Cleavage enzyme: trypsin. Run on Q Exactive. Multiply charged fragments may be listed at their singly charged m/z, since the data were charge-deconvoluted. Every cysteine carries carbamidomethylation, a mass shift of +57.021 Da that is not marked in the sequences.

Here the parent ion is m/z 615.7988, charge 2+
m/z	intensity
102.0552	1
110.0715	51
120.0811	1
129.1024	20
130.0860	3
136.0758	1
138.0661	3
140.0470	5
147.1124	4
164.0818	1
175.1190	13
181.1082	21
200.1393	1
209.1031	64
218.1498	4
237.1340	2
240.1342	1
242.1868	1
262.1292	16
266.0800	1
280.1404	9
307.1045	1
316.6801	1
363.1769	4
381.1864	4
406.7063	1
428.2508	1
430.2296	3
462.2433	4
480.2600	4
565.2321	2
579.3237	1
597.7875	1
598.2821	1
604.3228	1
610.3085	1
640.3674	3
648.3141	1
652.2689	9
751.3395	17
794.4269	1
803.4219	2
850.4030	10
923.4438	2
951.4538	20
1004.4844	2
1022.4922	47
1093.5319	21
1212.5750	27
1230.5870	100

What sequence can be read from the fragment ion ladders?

The precursor has m/z 615.7988 and charge 2+, which gives a neutral mass of 1229.583 Da.

y ladder, starting at 19.018 for water plus a proton, read from the C-terminus:
y1 175.1190: +156.1012 = R
y? 565.2321: +390.1131 = an unread stretch
y? 652.2689: +87.0368 = S
y? 751.3395: +99.0706 = V
y? 850.4030: +99.0635 = V
y? 951.4538: +101.0508 = T
y? 1022.4922: +71.0384 = A
y? 1093.5319: +71.0397 = A
Taking the last y ion from MH+ leaves 137.06 = H

The b-ion series, read from the N-terminus, with a start of 1.007 (one proton):
b2 209.1031: +208.0958 = a mass that would fit A + H
b3 280.1404: +71.0373 = A
b4 381.1864: +101.0460 = T
b5 480.2600: +99.0736 = V
b6 579.3237: +99.0637 = V

That gives HAATVVS[390.1131 Da]R; these steps do not settle the rest.

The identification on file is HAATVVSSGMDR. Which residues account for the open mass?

390.1131: SGMD, 390.121 by calculation
Its calculated mass is 1229.582 Da, and the precursor gives 1229.583.

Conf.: 99%
What each peak is: y1 175.1190, y5 565.2321, y6 652.2689, y7 751.3395, y8 850.4030, y9 951.4538, y10 1022.4922, y11 1093.5319, b2 209.1031, b3 280.1404, b4 381.1864, b5 480.2600, b6 579.3237, y10-H2O 1004.4844, b3-H2O 262.1292, b4-H2O 363.1769, b5-H2O 462.2433, b10-H2O 923.4438, a2 181.1082, parent 1230.5870, H immonium 110.0715